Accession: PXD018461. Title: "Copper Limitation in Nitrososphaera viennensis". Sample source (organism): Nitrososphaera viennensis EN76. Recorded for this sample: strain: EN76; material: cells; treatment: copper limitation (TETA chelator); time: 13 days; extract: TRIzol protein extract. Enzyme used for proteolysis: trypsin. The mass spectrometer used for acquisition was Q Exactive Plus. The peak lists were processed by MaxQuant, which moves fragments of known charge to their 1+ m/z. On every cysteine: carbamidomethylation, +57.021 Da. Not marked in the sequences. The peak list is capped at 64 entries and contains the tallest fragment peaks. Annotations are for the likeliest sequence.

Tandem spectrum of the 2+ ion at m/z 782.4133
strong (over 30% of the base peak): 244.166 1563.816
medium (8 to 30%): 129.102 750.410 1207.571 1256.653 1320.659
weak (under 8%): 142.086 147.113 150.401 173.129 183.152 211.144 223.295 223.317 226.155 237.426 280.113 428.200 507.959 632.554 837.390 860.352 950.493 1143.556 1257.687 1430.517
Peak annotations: 147.113 is y1, 244.166 is y2, 837.390 is b6, 950.493 is b7, 1207.571 is b9, 1320.659 is b10, 129.102 is y1-H2O, 226.155 is y2-H2O, 750.410 is parent-CH4SO 2+, 1563.816 is parent, 211.144 is internal-LP
Proposed peptides:
  RLM(ox)YQELQELPK - fairly high
Modified residues: oxidation on M3
Elemental formula: C69H114N18O21S
Calculated monoisotopic mass: 1562.8127 Da
Precursor mass error: -0.4 ppm
Source protein: Large ribosomal subunit protein uL10 (rpl10p, A0A060HH77)
Residues: 18-29
Organism: Nitrososphaera viennensis
Neutral mass: 1562.812 Da